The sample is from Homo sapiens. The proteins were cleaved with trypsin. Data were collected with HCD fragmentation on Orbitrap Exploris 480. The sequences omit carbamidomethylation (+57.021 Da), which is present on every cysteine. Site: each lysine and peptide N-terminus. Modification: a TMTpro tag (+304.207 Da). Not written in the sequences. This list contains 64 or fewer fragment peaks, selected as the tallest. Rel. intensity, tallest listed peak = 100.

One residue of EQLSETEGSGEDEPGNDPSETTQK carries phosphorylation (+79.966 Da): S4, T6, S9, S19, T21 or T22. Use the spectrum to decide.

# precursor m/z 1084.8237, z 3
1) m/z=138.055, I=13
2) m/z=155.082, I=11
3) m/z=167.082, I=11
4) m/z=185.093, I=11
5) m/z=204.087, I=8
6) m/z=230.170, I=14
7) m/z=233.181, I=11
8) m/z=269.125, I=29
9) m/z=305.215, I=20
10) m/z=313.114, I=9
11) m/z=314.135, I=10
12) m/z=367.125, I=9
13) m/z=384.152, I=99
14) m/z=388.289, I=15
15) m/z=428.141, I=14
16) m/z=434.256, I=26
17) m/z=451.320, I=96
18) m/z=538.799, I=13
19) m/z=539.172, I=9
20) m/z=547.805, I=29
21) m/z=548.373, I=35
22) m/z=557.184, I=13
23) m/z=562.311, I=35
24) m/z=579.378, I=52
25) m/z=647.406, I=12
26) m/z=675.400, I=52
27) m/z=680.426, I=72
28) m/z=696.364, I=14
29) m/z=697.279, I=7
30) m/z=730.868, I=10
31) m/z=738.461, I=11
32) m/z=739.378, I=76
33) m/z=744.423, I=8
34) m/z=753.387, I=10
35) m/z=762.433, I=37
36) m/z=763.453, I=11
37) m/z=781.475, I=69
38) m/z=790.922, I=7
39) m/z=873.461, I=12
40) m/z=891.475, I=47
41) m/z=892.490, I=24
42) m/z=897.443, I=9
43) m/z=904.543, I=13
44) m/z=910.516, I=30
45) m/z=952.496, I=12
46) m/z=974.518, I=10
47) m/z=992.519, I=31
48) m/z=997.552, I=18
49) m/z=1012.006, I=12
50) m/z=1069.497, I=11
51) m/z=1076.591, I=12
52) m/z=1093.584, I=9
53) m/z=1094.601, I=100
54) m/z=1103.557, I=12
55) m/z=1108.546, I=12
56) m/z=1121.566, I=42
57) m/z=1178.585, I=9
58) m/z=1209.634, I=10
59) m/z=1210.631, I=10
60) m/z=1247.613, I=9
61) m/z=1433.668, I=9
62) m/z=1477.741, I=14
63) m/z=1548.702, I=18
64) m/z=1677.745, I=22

The ions b6 at 992.519, b7 at 1121.566 and b8 at 1178.585 fit S9 and not T6. b4 at 762.433, b5 at 891.475 and b7 at 1121.566 can be matched with the modification on S9, but not with it on S4. y7 2+ at 547.805, y11 2+ at 739.378 and y7 at 1094.601: consistent with S9, not with S19. Modification site S9, peptide EQLSETEGS(ph)GEDEPGNDPSETTQK.

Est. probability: 0.99
Matched peaks: 451.320: y1, 579.378: y2, 680.426: y3, 781.475: y4, 910.516: y5, 997.552: y6, 1094.601: y7, 547.805: y7 2+, 1209.634: y8, 1477.741: y11, 739.378: y11 2+, 434.256: b1, 562.311: b2, 675.400: b3, 762.433: b4, 891.475: b5, 992.519: b6, 1121.566: b7, 1178.585: b8, 1076.591: y7-H2O, 538.799: y7-H2O 2+, 730.868: y11-NH3 2+, 744.423: b4-H2O, 873.461: b5-H2O, 974.518: b6-H2O, 1103.557: b7-H2O, 1247.613: b9-H3PO4, 1433.668: b11-H3PO4, 1548.702: b12-H3PO4, 1677.745: b13-H3PO4, 647.406: a3, 155.082: int. PG, 167.082: int. PS-H2O, 185.093: int. PS, 269.125: int. PGN, 314.135: int. PSE, 384.152: int. PGND, 305.215: intact tag, 1210.631: y8 13C